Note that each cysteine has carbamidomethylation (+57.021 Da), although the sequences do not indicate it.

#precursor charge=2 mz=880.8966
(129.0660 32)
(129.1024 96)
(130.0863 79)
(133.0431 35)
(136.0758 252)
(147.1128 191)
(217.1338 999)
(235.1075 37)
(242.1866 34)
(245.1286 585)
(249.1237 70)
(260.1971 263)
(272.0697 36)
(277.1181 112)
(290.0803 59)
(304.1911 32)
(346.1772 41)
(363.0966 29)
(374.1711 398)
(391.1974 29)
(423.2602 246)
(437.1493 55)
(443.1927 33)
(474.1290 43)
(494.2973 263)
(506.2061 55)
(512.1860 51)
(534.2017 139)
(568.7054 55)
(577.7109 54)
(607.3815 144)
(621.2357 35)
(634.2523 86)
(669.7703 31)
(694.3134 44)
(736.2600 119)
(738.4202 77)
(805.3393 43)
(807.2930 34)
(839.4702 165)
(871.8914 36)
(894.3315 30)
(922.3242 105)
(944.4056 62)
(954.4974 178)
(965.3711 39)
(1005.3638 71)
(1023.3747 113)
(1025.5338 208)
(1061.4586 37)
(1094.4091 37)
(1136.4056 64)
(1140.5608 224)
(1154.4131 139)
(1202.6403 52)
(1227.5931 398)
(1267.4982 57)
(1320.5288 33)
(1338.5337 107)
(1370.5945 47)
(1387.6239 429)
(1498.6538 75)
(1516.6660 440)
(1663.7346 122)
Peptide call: PFECSDADTMLAYLK - confident, 99%
Mods: only the fixed ones
Formula: C77H117N17O26S2
Monoisotopic mass: 1759.7797 Da
Precursor error: -0.6 ppm
Explained intensity: 91%
Source protein: Peroxiredoxin sll1621 (sll1621, P73728)
Protein's organism: Synechocystis sp.
Termini: one end was not made by the enzyme
Ion assignments:
147.11  y1
260.20  y2
423.26  y3
494.30  y4
607.38  y5
738.42  y6
839.47  y7
954.50  y8
1025.53  y9
1140.56  y10
1227.59  y11
1387.62  y12
694.31  y12 2+
1516.67  y13
1663.73  y14
245.13  b2
374.17  b3
534.20  b4
621.24  b5
736.26  b6
807.29  b7
922.32  b8
1023.37  b9
1154.41  b10
1267.50  b11
1338.53  b12
129.10  y1-H2O
130.09  y1-NH3
242.19  y2-H2O
1370.59  y12-NH3
1498.65  y13-H2O
1005.36  b9-H2O
1136.41  b10-H2O
1320.53  b12-H2O
217.13  a2
346.18  a3
506.21  a4
894.33  a8
871.89  precursor-H2O 2+
235.11  AY internal
249.12  FE-CO internal
272.07  EC-H2O internal
277.12  FE internal
290.08  EC internal
363.10  CSD internal
437.15  FEC internal
133.04  imm(C(cam))
136.08  imm(Y)

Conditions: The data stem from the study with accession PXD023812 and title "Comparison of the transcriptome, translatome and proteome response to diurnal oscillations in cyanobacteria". The sample material stems from Synechocystis sp. PCC 6803 substr. GT-I. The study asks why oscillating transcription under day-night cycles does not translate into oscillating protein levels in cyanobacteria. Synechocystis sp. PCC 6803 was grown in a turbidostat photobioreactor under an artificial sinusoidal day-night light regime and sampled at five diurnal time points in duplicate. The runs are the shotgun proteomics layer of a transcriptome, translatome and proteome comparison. Experimental condition: strain: PCC 6803 substrain GT-I; material: cells; medium: BG-11; setting: turbidostat photobioreactor, artificial day-night light regime, 7% CO2. Protease for the digest: trypsin. The instrument in this experiment was Q Exactive HF; ions were fragmented by HCD.